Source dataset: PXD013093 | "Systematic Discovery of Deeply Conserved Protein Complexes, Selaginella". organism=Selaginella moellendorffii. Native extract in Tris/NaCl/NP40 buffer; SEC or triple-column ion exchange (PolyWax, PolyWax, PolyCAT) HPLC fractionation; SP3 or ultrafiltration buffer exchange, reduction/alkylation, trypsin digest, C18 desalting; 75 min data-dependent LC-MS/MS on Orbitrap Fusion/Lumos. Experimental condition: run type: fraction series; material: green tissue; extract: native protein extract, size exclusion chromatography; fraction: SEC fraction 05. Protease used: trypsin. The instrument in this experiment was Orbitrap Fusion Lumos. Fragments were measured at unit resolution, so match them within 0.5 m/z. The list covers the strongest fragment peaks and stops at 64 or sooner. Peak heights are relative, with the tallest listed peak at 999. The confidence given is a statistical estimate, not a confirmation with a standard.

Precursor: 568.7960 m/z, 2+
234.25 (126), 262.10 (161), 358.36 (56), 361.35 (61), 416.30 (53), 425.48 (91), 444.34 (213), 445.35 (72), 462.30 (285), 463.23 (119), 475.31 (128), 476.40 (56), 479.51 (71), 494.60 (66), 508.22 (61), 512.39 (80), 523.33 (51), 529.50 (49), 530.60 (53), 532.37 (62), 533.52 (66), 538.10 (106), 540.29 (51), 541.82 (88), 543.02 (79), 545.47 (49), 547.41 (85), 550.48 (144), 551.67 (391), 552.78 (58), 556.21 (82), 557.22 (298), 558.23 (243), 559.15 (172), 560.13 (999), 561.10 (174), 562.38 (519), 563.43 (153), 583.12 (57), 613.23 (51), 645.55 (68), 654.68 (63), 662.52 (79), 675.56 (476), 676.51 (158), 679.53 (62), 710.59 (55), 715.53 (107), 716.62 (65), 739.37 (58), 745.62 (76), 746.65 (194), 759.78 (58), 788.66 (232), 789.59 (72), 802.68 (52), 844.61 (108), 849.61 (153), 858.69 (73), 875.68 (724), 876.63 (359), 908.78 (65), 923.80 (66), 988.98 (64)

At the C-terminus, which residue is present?
The residue is arginine (R).

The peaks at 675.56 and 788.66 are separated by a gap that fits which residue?
The interval measures 113.10 and matches leucine or isoleucine (L/I), residue mass 113.08.

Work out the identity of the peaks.
mz,ion
361.35,y2
475.31,y3
562.38,y4
675.56,y5
788.66,y6
875.68,y7
262.10,b2
462.30,b4
662.52,b6
444.34,b4-H2O
645.55,b6-NH3
234.25,a2
547.41,a5
560.13,prec-H2O++
463.23,b4 isotope
476.40,y3 isotope
563.43,y4 isotope
676.51,y5 isotope
789.59,y6 isotope
876.63,y7 isotope

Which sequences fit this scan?
NFSLLSNWR (almost certain)

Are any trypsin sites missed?
None were missed.

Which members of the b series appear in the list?
b2, b4 and b6.